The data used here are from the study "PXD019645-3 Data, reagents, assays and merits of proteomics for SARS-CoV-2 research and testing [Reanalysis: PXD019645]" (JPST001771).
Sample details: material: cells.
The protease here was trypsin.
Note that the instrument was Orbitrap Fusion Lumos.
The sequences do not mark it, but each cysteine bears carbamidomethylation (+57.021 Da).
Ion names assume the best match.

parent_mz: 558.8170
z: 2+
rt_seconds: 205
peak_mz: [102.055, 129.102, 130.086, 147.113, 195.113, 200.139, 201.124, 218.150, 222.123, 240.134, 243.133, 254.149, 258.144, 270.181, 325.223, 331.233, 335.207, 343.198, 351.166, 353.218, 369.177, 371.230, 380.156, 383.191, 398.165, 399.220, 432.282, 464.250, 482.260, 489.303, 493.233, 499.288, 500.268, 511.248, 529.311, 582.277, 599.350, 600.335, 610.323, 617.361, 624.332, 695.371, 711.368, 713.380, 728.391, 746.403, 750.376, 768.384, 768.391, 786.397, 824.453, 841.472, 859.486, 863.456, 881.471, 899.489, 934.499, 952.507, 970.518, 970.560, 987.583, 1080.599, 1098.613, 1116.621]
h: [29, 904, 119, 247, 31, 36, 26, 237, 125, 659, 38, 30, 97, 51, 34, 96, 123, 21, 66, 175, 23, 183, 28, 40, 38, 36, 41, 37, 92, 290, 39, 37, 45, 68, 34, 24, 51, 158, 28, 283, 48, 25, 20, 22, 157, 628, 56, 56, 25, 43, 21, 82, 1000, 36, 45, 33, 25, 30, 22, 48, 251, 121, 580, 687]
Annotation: y1 +K 147.113; y2 +A 218.150; y3 +L 331.233; y4 +T 432.282; y5 +G 489.303; y6 +Q 617.361; y7 +E 746.403; y8 +L 859.486; y9 +K 987.583; b2 +EK 258.144; b3 +L 371.230; b4 +E 500.268; b7 +QGT 786.397; b8 +L 899.489; b9 +A 970.518; y1-H2O 129.102; y1-NH3 130.086; y2-H2O 200.139; y2-NH3 201.124; y6-H2O 599.350; y6-NH3 600.335; y7-H2O 728.391; y8-H2O 841.472; y9-NH3 970.560; b2-H2O 240.134; b3-H2O 353.218; b4-H2O 482.260; b5-H2O 610.323; b7-H2O 768.391; b8-H2O 881.471; b9-H2O 952.507; a1 102.055; p 1116.621; internal LE 243.133; internal GTLA 343.198; internal KLEQ 499.288
Candidate: EKLEQGTLAK, probability 0.99
PTMs: none
Chemical formula: C48H85N13O17
Calculated mass: 1115.6186 Da
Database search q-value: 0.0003
Measured neutral mass: 1115.619 Da
Residues whose order the peaks leave open: none